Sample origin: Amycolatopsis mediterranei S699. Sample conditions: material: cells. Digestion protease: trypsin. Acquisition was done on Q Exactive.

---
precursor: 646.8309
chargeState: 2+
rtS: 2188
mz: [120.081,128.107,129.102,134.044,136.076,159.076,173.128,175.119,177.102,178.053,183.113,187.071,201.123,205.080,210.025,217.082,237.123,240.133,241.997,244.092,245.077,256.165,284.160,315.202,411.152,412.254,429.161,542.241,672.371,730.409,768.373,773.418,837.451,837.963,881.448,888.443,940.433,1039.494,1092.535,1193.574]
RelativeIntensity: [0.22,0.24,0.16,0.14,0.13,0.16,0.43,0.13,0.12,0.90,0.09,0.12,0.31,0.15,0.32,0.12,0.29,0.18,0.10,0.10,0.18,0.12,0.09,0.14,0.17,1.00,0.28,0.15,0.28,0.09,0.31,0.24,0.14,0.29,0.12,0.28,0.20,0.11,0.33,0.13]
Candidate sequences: {"VTGFDTPYPPAK": "confident"}
Molecular formula: C61H89N13O18
Mass error: +1.9 ppm
Bonds covered: 7 of 11
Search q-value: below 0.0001
Protein's organism: Amycolatopsis mediterranei
Measured neutral mass: 1291.647 Da
Order taken from the database: G3-F4, P7-Y8, P10-K12
Ions assigned:
* 120.081 = imm(F)
* 129.102 = y1-H2O
* 136.076 = imm(Y)
* 159.076 = int(TG)
* 173.128 = a2
* 183.113 = b2-H2O
* 201.123 = b2
* 217.082 = int(DT)
* 240.133 = b3-H2O
* 315.202 = y3
* 412.254 = y4
* 672.371 = y6
* 773.418 = y7
* 888.443 = y8
* 1092.535 = y10
* 1193.574 = y11